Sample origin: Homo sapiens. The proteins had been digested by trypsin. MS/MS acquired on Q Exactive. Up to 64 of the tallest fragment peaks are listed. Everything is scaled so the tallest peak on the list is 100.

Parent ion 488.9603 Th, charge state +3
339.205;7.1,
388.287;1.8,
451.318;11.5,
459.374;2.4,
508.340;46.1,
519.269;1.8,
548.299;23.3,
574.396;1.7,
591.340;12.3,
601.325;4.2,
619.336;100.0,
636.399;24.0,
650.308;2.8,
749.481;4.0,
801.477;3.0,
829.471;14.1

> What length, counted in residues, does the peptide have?
Length: 9 residues.

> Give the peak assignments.
451.32 y1; 508.34 y2; 636.40 y3; 749.48 y4; 548.30 b3; 619.34 b4; 829.47 b6; 601.33 b4-H2O; 591.34 a4; 801.48 a6

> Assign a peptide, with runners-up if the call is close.
- (tmtpro)-GEGAPIQGK(tmtpro) (99%)

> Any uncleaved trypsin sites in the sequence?
None present.